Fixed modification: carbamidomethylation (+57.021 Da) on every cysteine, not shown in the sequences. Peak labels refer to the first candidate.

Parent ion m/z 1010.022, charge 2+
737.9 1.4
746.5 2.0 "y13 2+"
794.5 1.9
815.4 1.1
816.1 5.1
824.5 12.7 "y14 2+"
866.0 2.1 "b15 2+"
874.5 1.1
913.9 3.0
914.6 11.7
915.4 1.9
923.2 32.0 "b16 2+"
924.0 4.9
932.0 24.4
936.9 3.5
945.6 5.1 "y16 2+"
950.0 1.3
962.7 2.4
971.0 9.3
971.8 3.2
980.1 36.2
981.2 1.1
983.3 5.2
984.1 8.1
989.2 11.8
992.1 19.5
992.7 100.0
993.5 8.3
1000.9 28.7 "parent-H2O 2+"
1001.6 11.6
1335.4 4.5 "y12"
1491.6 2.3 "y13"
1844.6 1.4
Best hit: ELERRPYVPGQHGPNNR
Confidence in the match: very likely
Other contenders: n/a
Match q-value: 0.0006
From protein: Small ribosomal subunit protein uS4 (rpsD, A0A2T5IR70)
Residues: 25-41
Order not fixed by the main ion series: L2-E3, P6-N15

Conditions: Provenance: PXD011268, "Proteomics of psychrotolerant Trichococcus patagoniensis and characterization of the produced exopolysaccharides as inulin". Organism: Trichococcus patagoniensis. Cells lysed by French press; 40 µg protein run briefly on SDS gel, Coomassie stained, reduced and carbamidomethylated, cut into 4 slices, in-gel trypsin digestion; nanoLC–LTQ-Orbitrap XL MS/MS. Sample conditions: strain: DSM 18806T; material: cells; treatment: growth at 0 °C; extract: French press lysate, in-gel tryptic digest; fraction: gel slice d. Enzymatic digestion was performed using trypsin. Fragmentation = CID. Fragment masses are of low resolution, good to about 0.5 m/z.